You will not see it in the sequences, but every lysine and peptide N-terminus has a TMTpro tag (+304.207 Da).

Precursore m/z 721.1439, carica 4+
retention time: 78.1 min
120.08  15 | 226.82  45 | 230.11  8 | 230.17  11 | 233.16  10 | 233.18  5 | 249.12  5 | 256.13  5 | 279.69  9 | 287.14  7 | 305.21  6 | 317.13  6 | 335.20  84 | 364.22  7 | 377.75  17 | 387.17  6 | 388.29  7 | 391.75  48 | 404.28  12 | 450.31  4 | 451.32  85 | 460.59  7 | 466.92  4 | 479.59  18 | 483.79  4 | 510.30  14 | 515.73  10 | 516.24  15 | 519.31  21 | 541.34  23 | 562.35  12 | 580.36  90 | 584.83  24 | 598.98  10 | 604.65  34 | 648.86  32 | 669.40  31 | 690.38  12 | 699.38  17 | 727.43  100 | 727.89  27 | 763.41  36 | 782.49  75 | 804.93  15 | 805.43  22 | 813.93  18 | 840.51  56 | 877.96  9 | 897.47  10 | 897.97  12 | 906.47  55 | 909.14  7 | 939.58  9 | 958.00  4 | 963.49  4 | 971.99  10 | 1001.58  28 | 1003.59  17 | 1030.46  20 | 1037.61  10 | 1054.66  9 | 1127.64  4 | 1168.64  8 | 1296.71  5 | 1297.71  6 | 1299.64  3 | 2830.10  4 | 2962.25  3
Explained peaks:
451.32 → y1 +K
580.36 → y2 +E
727.43 → y3 +F
364.22 → y3^2+
840.51 → y4 +L
939.58 → y5 +V
1127.64 → y7 +GM
404.28 → b1 +V
541.34 → b2 +H
669.40 → b3 +Q
335.20 → b3^2+
782.49 → b4 +I
391.75 → b4^2+
483.79 → b6^2+ +PS
1037.61 → b7 +A
519.31 → b7^2+
1168.64 → b8 +M
584.83 → b8^2+
1296.71 → b9 +Q
648.86 → b9^2+
699.38 → b10^2+ +T
727.89 → b11^2+ +G
763.41 → b12^2+ +A
813.93 → b13^2+ +T
877.96 → b14^2+ +Q
906.47 → b15^2+ +G
971.99 → b16^2+ +M
562.35 → y2-H2O
510.30 → b7-H2O^2+
690.38 → b10-H2O^2+
804.93 → b13-H2O^2+
805.43 → b13-NH3^2+
897.47 → b15-H2O^2+
897.97 → b15-NH3^2+
963.49 → b16-NH3^2+
230.11 → int(QT)
256.13 → int(PSA)
287.14 → int(QTG)
317.13 → int(QGM)
387.17 → int(PSAM)
120.08 → imm(F)
305.21 → whole tag
1297.71 → b9 13C
Shortlist:
1. VHQIPSAMQTGATQGMVLFEK: confident, 99%
Theoretical neutral mass: 2880.5487 Da | Mass error: -0.8 ppm | Intensity explained: 78% | Bonds covered: 19 of 20

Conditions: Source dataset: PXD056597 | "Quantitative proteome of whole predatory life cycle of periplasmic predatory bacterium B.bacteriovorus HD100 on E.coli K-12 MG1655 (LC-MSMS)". This sample is of Bdellovibrio bacteriovorus HD100 origin. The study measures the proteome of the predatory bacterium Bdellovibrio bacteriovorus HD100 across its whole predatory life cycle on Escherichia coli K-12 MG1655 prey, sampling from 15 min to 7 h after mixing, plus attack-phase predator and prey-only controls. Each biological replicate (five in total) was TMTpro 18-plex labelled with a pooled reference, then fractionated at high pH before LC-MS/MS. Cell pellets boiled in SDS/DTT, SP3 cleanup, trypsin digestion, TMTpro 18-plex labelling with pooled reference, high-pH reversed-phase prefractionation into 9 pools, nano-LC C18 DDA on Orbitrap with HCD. Sample details: strain: HD100 and K-12 MG1655; material: cell pellet; genotype: wild type; medium: Ca/HEPES buffer. Protease: trypsin. Instrument used: Orbitrap Fusion Lumos.